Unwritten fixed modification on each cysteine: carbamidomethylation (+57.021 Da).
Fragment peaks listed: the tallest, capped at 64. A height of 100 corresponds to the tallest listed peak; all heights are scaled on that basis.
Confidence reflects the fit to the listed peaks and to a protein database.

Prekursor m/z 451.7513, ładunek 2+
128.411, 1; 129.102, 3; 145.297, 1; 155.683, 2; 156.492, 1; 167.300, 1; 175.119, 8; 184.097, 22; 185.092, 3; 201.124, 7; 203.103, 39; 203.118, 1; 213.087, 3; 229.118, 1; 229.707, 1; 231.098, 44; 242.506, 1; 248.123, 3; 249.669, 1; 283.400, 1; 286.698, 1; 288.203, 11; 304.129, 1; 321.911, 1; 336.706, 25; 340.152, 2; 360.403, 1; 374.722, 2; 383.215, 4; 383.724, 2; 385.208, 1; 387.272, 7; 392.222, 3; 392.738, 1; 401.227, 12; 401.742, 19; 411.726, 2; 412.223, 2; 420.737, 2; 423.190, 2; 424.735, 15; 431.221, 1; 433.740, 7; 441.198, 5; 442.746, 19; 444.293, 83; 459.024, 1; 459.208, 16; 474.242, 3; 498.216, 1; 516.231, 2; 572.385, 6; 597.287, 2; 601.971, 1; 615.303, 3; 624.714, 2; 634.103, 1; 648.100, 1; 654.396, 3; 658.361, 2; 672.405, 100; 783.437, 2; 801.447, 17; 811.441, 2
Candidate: TEK[+100.0160]GVLR
Confidence: very strong, 99%
PTMs: succinylation on K3; Monoisotopic mass: 901.4869 Da; Error: +1.3 ppm; Share of listed intensity explained: 74%; Bonds covered: 6 of 6; Measured neutral mass: 901.488 Da; Order taken from the database: none
Peak annotations: 175.119 [y1 +R]; 288.203 [y2 +L]; 387.272 [y3 +V]; 444.293 [y4 +G]; 672.405 [y5 +K[+100.0160]]; 336.706 [y5²⁺]; 801.447 [y6 +E]; 401.227 [y6²⁺]; 231.098 [b2 +TE]; 459.208 [b3 +K[+100.0160]]; 516.231 [b4 +G]; 615.303 [b5 +V]; 783.437 [y6-H2O]; 392.222 [y6-H2O²⁺]; 213.087 [b2-H2O]; 441.198 [b3-H2O]; 498.216 [b4-H2O]; 597.287 [b5-H2O]; 203.103 [a2]; 442.746 [parent-H2O²⁺]; 385.208 [internal-K[+100.0160]GV]

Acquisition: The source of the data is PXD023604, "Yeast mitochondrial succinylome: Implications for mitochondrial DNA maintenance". The sample material stems from Saccharomyces cerevisiae. Sample details: material: mitochondria (mitoplasts); genotype: wild type; extract: anti-succinyllysine enrichment. Proteins were subjected to digestion with trypsin. Note that the data were acquired on LTQ Orbitrap Elite with HCD fragmentation.